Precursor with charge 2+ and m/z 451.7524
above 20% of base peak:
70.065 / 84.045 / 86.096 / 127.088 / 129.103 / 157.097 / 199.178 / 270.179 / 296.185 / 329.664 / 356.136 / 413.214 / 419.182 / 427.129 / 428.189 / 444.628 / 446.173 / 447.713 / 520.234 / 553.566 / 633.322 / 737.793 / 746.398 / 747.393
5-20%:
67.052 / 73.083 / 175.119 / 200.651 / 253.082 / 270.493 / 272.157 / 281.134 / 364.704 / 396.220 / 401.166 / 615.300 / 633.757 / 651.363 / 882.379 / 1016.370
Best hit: (carb)-LLLTEDR [0.85] or another sequence or form [0.15]
Elemental formula: C38H67N11O14
Calculated mass: 901.4869 Da
Intensity explained: 42%
Backbone bonds with an ion: 5 of 6
Source protein: Protein-export membrane protein SecD (secD, I3R6A1)
Position in protein: 517-523
Taxon: Haloferax mediterranei
Neutral mass: 901.490 Da
Ions assigned:
imm(E-H2O)	84.05
imm(L/I)	86.10
a1	129.10
b1	157.10
y1	175.12
b2	270.18
y6-H2O++	364.70
y3	419.18
y4	520.23
y5-H2O	615.30
y5	633.32
y6	746.40

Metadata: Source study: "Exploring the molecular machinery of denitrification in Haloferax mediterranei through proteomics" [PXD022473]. The sample material stems from Haloferax mediterranei ATCC 33500. Conditions of this sample: strain: R-4 (ATCC 33500); material: membrane fraction (detergent micelles); genotype: wild type; treatment: anaerobic with 50 mM nitrate (denitrifying); time: 6 days anaerobic incubation; medium: 20% salt water with 0.5% yeast extract; extract: Triton X-100 solubilised membrane proteins; method: reversed-phase peptide LC, positive ESI QTOF, Auto MS/MS. The digest was prepared with trypsin. Fragmentation used: CID.